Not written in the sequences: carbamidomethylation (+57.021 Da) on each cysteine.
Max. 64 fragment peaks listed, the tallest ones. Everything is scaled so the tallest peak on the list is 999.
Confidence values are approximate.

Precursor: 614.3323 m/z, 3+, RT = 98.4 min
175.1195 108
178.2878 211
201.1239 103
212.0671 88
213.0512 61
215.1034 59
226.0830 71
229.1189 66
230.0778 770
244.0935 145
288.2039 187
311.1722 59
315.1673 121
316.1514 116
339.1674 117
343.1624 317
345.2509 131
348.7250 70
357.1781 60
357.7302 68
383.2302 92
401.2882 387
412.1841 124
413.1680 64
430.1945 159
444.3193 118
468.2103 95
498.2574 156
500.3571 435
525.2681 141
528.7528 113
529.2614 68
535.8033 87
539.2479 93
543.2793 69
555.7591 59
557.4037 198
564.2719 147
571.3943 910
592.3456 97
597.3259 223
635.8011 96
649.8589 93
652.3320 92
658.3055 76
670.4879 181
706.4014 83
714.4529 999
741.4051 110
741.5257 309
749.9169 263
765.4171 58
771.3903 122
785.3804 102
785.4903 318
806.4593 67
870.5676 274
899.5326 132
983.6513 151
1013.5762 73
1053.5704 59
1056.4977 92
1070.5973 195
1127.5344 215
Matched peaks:
y6 714.4529
y5 571.3943
b2 230.0778
y4 500.3571
y3 401.2882
y7 785.4903
b3 343.1624
y14++ 749.9169
b11 1127.5344
y10 1070.5973
y2 288.2039
b4 430.1945
b5-H2O 525.2681
y8 899.5326
b4-H2O 412.1841
b7 771.3903
a3 315.1673
internal-SLD 316.1514
y14-NH3++ 741.4051
y1 175.1195
internal-IS 201.1239
y11++ 592.3456
y12++ 649.8589
b10 1056.4977
b2-H2O 212.0671
y10++ 535.8033
y13++ 706.4014
b6 658.3055
y9 1013.5762
y6-H2O++ 348.7250
b5 543.2793
y6++ 357.7302
y15++ 806.4593
internal-LD 229.1189
b4-NH3 413.1680
b2-NH3 213.0512
y10-NH3 1053.5704
internal-AE[Methyl] 215.1034
Best match: DNISLDLGNNAE[Methyl]AVILR
Est. probability: 0.90
Formula: C78H133N23O28
Error: +3.3 ppm
Intensity explained: 69%
Precursor neutral mass: 1839.975 Da

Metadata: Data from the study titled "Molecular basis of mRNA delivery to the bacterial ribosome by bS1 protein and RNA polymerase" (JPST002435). Source species: Escherichia coli. The sample: fraction: peptide SEC fraction 9. Digest: trypsin. Precursors were fragmented using HCD; instrument: Orbitrap Fusion Lumos.